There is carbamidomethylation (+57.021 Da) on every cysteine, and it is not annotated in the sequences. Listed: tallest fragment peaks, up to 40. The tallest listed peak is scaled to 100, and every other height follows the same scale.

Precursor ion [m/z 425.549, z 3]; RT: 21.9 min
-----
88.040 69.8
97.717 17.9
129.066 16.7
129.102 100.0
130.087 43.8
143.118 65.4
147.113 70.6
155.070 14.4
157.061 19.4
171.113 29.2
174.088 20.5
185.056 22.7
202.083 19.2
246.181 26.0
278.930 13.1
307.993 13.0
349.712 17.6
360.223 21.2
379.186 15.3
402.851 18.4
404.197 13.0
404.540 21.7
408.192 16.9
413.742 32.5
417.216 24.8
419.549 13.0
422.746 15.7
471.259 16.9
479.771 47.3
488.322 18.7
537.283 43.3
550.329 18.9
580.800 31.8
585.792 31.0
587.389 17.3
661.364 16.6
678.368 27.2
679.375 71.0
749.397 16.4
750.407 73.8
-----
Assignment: NSDNEQVKNVK, very strong
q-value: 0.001; Precursor neutral mass: 1273.625 Da; Stretches of unproven order: E5-Q6
Assignments:
-----
88.040 69.8 imm. D
97.717 17.9 n/a
129.066 16.7 n/a
129.102 100.0 y1-H2O
130.087 43.8 y1-NH3
143.118 65.4 n/a
147.113 70.6 y1
155.070 14.4 n/a
157.061 19.4 n/a
171.113 29.2 n/a
174.088 20.5 a2
185.056 22.7 b2-NH3
202.083 19.2 b2
246.181 26.0 y2
278.930 13.1 n/a
307.993 13.0 n/a
349.712 17.6 y6-NH3^2
360.223 21.2 y3
379.186 15.3 n/a
402.851 18.4 n/a
404.197 13.0 n/a
404.540 21.7 n/a
408.192 16.9 n/a
413.742 32.5 y7-H2O^2
417.216 24.8 n/a
419.549 13.0 precursor-H2O^3
422.746 15.7 y7^2
471.259 16.9 y8-NH3^2
479.771 47.3 y8^2
488.322 18.7 y4
537.283 43.3 y9^2
550.329 18.9 n/a
580.800 31.8 y10^2
585.792 31.0 n/a
587.389 17.3 y5
661.364 16.6 n/a
678.368 27.2 n/a
679.375 71.0 n/a
749.397 16.4 n/a
750.407 73.8 n/a
-----

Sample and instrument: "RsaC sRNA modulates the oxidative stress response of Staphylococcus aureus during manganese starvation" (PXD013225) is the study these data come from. The sample analysed here came from Staphylococcus aureus. Recorded for this sample: material: cytoplasmic proteins; method: label-free nanoLC-MS/MS. The peptides come from proteins digested with trypsin.